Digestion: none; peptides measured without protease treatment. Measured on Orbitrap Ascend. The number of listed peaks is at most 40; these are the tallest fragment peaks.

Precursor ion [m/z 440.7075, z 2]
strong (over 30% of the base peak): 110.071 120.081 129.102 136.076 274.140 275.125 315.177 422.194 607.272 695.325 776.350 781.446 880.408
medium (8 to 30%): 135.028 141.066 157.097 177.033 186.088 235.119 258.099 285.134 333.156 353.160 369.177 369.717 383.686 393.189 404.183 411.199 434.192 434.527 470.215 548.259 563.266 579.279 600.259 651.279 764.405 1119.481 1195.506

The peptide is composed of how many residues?
8 amino acid residues.

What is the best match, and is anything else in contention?
1. NAFHHPSA | 0.99

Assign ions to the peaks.
H immonium = 110.071; F immonium = 120.081; b2+ = 186.088; y3+ = 274.140; b3+ = 333.156; y7++ = 383.686; y4-H2O+ = 393.189; y4+ = 411.199; internal FHH = 422.194; b4+ = 470.215; y5+ = 548.259; a5+ = 579.279; b5+ = 607.272; y6+ = 695.325; parent+ = 880.408